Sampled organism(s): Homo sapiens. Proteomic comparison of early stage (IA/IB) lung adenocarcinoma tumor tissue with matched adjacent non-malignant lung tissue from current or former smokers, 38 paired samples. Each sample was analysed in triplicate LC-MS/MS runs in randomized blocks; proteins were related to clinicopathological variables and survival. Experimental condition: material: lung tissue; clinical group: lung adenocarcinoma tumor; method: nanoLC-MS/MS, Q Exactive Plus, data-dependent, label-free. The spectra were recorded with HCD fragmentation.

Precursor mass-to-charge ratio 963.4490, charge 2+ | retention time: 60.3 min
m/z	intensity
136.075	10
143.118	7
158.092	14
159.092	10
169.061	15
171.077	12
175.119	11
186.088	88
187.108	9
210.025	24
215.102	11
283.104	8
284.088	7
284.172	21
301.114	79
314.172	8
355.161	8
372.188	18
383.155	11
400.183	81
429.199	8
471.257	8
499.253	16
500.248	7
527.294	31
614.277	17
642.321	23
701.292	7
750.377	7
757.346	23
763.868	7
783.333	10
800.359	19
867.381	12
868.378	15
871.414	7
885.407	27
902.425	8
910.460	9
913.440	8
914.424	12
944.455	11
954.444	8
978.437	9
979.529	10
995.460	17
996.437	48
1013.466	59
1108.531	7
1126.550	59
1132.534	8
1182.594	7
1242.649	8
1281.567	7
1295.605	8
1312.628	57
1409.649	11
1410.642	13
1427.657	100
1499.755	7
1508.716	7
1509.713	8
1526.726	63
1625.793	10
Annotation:
284.17	y2
527.29	y5
642.32	y6
757.35	y7
885.41	y8
1013.47	y9
1126.55	y10
1312.63	y11
1427.66	y12
1526.73	y13
763.87	y13(2+)
1625.79	y14
186.09	b2
301.11	b3
400.18	b4
499.25	b5
614.28	b6
800.36	b7
913.44	b8
868.38	y8-NH3
995.46	y9-H2O
996.44	y9-NH3
1108.53	y10-H2O
1295.61	y11-NH3
1409.65	y12-H2O
1410.64	y12-NH3
1508.72	y13-H2O
169.06	b2-NH3
283.10	b3-H2O
284.09	b3-NH3
383.16	b4-NH3
783.33	b7-NH3
158.09	a2
372.19	a4
471.26	a5
954.44	prec-H2O(2+)
187.11	int(SV)
215.10	int(DV)
314.17	int(DVV)
429.20	int(DVVD)
500.25	int(VVDW)
159.09	imm(W)
1509.71	y13-H2O 13C
Sequence: NADVVDWIQQDDGSVHK 99%
Elemental formula: C82H124N24O30
Theoretical neutral mass: 1924.8915 Da
Share of listed intensity explained: 84%
Bonds covered: 12 of 16
Protein match: Protein-glutamine gamma-glutamyltransferase 2 (TGM2, P21980)
Organism: Homo sapiens
Measured neutral mass: 1924.883 Da
Residues the ladder does not order: N1-A2, G13-V15, H16-K17